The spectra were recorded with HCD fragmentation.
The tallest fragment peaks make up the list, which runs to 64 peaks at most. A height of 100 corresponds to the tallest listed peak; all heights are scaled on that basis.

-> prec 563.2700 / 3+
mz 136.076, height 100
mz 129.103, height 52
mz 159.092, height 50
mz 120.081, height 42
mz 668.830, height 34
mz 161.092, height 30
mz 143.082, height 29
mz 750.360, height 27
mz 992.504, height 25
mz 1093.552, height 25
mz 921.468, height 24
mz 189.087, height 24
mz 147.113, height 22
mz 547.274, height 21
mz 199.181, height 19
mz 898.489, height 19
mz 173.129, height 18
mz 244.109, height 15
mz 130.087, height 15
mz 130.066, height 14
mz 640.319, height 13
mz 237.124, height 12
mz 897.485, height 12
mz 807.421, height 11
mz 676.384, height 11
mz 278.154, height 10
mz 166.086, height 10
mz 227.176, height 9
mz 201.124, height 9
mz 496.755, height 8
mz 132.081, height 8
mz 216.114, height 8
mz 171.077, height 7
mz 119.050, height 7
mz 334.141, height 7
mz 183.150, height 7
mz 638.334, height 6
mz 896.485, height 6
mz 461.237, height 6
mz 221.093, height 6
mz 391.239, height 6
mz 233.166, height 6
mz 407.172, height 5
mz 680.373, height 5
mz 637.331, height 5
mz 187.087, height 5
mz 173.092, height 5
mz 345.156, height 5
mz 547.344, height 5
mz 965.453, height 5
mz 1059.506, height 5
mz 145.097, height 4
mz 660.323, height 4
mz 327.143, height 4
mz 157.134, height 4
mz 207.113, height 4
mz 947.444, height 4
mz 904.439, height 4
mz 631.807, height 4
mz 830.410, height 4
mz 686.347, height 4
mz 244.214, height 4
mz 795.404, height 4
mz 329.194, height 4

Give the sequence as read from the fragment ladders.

The precursor's neutral mass is 1686.788 Da, given m/z 563.2700 and charge 3+.

y fragments, read from the C-terminus, starting with one water and one proton (19.018):
y1 147.113: +128.095 = K
y2 278.154: +131.041 = M
y3 391.239: +113.085 = L/I
y4 547.344: +156.105 = R
y5 676.384: +129.040 = E
y6 807.421: +131.037 = M
y7 921.468: +114.047 = N
y8 992.504: +71.036 = A
y9 1093.552: +101.048 = T
What remains between the final y ion and the whole peptide (MH+)? 594.24 = a gap that this step does not resolve

Putting the steps together: [gap 594.24]TANMERLMK. This is not a full sequence. I and L are not distinguished.

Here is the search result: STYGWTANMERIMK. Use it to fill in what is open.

STYGW accounts for the 594.24 gap (calc. 594.244).
The whole peptide comes to 1686.786 Da, against 1686.788 measured.

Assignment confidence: 99%
Explained peaks: y1+ (147.113), y2+ (278.154), y3+ (391.239), y4+ (547.344), y5+ (676.384), y6+ (807.421), y7+ (921.468), y7++ (461.237), y8+ (992.504), y8++ (496.755), y9+ (1093.552), y9++ (547.274), y10++ (640.319), y11++ (668.830), y12++ (750.360), b2+ (189.087), y1-H2O+ (129.103), y1-NH3+ (130.087), y7-NH3+ (904.439), y10-NH3++ (631.807), y11-NH3++ (660.323), b2-H2O+ (171.077), b3-H2O+ (334.141), a2+ (161.092), int(TA-CO) (145.097), int(TA) (173.092), int(GW-CO) (216.114), int(YG) (221.093), int(GW) (244.109), int(GWT-H2O) (327.143), int(GWT) (345.156), int(YGW) (407.172), Y immonium (136.076), W immonium (159.092)